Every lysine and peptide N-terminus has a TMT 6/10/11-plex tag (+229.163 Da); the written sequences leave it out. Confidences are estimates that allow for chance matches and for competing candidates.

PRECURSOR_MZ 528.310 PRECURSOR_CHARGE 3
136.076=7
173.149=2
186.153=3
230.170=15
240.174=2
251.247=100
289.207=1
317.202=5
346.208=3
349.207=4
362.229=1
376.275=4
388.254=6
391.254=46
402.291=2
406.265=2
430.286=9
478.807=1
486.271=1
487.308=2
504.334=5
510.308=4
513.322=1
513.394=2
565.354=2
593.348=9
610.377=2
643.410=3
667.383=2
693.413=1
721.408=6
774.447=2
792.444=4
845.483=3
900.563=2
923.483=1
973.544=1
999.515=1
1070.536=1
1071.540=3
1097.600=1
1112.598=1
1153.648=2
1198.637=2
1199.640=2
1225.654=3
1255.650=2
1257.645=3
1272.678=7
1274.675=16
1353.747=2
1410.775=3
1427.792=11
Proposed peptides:
- SLYQAMRQK	99%
Theoretical neutral mass: 1581.9067 Da
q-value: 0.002
From protein: Epiplakin (EPPK1, P58107)
Organism: Homo sapiens
Observed mass: 1581.908 Da
Termini: one end was not made by the enzyme
Order not shown by the fragments: none
Fragment assignments: [(136.076, "imm. Y"), (230.170, "intact tag"), (289.207, "a1"), (317.202, "b1"), (376.275, "y1"), (402.291, "a2"), (430.286, "b2"), (487.308, "y2-NH3"), (504.334, "y2"), (565.354, "a3"), (593.348, "b3"), (643.410, "y3-NH3"), (693.413, "a4"), (721.408, "b4"), (792.444, "b5"), (845.483, "y5-NH3"), (923.483, "b6"), (973.544, "y6-NH3")]

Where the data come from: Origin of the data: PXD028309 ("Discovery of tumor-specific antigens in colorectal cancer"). Source species: Homo sapiens. CHAPS lysis, W6/32 anti-HLA class I immunoprecipitation of MHC I peptides, TMT labeling (TMT6plex cell lines, TMT10plex tissues), C18 desalting; nanoLC C18 106-min gradient, Orbitrap Exploris 480 positive mode DDA top20. The sample: material: colon tissue (tumor and matched normal adjacent tissue); clinical group: colorectal cancer patient; extract: MHC class I immunoprecipitation (W6/32); tmt channels: normal adjacent tissue (126) and tumor (127N). The protein sample was treated with trypsin for digestion. Data acquired on Orbitrap Exploris 480.